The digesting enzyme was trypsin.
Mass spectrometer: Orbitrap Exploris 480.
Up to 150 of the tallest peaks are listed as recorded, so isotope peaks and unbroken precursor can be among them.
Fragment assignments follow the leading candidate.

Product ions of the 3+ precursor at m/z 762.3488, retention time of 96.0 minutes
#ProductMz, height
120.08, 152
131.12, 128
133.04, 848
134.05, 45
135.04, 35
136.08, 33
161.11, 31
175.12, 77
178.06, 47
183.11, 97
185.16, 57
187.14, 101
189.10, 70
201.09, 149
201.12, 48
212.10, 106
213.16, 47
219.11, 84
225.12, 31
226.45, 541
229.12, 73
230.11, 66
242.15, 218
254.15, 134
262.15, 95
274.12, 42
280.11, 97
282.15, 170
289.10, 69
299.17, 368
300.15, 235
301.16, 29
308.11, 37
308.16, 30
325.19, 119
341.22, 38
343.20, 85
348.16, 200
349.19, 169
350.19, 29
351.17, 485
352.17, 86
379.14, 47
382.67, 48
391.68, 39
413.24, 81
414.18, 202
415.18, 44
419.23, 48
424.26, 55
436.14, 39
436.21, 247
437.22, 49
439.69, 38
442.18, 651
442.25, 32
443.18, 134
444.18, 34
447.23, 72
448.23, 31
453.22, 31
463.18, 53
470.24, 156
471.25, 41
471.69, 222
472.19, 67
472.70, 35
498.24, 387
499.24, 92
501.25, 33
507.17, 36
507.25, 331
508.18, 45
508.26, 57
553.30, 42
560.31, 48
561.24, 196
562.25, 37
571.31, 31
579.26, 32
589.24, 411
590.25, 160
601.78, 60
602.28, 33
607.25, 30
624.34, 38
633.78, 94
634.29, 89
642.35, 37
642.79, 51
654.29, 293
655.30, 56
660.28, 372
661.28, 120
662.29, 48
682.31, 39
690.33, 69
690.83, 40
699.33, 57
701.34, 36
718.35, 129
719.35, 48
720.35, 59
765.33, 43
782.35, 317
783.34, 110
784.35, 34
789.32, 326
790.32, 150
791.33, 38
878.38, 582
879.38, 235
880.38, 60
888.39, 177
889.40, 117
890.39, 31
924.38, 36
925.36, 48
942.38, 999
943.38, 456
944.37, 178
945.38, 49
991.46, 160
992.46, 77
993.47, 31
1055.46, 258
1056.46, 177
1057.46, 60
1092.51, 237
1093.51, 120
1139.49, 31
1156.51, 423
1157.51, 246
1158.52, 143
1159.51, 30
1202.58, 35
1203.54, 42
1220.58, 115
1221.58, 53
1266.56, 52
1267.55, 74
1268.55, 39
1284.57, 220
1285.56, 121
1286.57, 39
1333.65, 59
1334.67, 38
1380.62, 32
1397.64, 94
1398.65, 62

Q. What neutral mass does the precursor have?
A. M = (m/z − 1.00728) × 3 = 2284.025 Da.

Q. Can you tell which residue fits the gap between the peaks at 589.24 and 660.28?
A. Between the peaks lies a gap of 71.04, matching alanine (A), for which the residue mass is 71.04.

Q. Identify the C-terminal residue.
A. Arginine (R)

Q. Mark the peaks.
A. 120.08 -> Imm-F, 133.04 -> Imm-C(cam), 134.05 -> Imm-C(cam) 13C, 175.12 -> y1, 185.16 -> int. VL-CO, 201.09 -> int. AE, 201.12 -> int. EV-CO, 212.10 -> int. QT-H2O, 213.16 -> int. VL, 219.11 -> int. FA, 229.12 -> int. EV, 230.11 -> int. QT, 242.15 -> int. LQ, 254.15 -> a3, 262.15 -> y2, 274.12 -> int. LC[+57.0215], 280.11 -> int. C[+57.0215]F-CO, 282.15 -> b3, 289.10 -> int. C[+57.0215]Q, 300.15 -> int. AEV, 301.16 -> int. AEV 13C, 308.11 -> int. C[+57.0215]F, 325.19 -> int. LQT-H2O, 343.20 -> int. LQT, 348.16 -> int. FAE, 349.19 -> y3, 350.19 -> y3 13C, 379.14 -> int. C[+57.0215]FA, 382.67 -> y7-H2O^2, 391.68 -> y7^2, 413.24 -> int. AEVL, 414.18 -> a4, 415.18 -> a4 13C, 436.21 -> y4, 437.22 -> y4 13C, 439.69 -> y8-CH4SO^2, 442.18 -> b4, 443.18 -> b4 13C, 447.23 -> int. FAEV, 448.23 -> int. FAEV 13C, 463.18 -> y8-NH3^2, 471.69 -> y8^2, 472.19 -> y8^2 13C, 472.70 -> y8^2 13C2, 507.17 -> int. C[+57.0215]QM[+15.9949]A, 507.25 -> y5, 508.26 -> y5 13C, 561.24 -> a5, 562.25 -> a5 13C, 589.24 -> b5, 590.25 -> b5 13C, 633.78 -> y11-H2O^2, 634.29 -> y11-H2O^2 13C, 642.79 -> y11^2, 654.29 -> y6, 660.28 -> b6, 661.28 -> b6 13C, 662.29 -> b6 13C2, 690.33 -> y12-H2O^2, 690.83 -> y12-H2O^2 13C, 699.33 -> y12^2, 718.35 -> y7-CH4SO, 719.35 -> y7-CH4SO 13C, 782.35 -> y7, 789.32 -> b7, 790.32 -> b7 13C, 791.33 -> b7 13C2, 878.38 -> y8-CH4SO, 879.38 -> y8-CH4SO 13C, 880.38 -> y8-CH4SO 13C2, 888.39 -> b8, 889.40 -> b8 13C, 924.38 -> y8-H2O, 925.36 -> y8-NH3, 942.38 -> y8, 943.38 -> y8 13C, 991.46 -> y9-CH4SO, 992.46 -> y9-CH4SO 13C, 993.47 -> y9-CH4SO 13C2, 1055.46 -> y9, 1056.46 -> y9 13C, 1057.46 -> y9 13C2, 1092.51 -> y10-CH4SO, 1093.51 -> y10-CH4SO 13C, 1139.49 -> y10-NH3, 1156.51 -> y10, 1157.51 -> y10 13C, 1158.52 -> y10 13C2, 1220.58 -> y11-CH4SO, 1221.58 -> y11-CH4SO 13C, 1266.56 -> y11-H2O, 1267.55 -> y11-NH3, 1268.55 -> y11-NH3 13C, 1284.57 -> y11, 1333.65 -> y12-CH4SO, 1380.62 -> y12-NH3, 1397.64 -> y12, 1398.65 -> y12 13C

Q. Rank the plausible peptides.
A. [-17.0265]-QGLC[+57.0215]FAEVLQTIC[+57.0215]QM[+15.9949]ASSSR, confident

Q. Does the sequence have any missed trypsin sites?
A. None present.